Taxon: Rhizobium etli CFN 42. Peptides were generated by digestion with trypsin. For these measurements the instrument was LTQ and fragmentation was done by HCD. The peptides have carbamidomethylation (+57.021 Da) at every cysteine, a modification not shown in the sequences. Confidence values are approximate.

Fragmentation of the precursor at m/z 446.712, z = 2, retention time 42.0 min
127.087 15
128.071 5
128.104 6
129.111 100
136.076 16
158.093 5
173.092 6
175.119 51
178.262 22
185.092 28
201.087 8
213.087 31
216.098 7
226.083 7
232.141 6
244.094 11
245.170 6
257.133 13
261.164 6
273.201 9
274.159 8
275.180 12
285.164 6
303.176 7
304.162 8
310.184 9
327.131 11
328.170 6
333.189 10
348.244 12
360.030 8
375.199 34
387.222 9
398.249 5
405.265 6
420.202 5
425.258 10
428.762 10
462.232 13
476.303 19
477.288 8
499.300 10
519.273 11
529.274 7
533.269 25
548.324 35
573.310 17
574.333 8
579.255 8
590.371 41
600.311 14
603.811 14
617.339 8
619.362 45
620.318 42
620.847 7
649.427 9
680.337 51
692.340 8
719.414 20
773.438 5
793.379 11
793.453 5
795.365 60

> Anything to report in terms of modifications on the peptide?
None.

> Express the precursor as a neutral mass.
Using (m/z − 1.00728) × 2, the mass is 891.409 Da.

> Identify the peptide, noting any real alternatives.
PDFAESAR 0.99

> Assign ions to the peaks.
  158.093 y1-NH3
  175.119 y1
  185.092 a2
  213.087 b2
  333.189 y3
  462.232 y4
  533.269 y5
  680.337 y6
  795.365 y7

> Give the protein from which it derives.
sn-glycerol-3-phosphate import ATP-binding protein UgpC 3 (ugpC3, Q2K1C8), residues 319 to 326.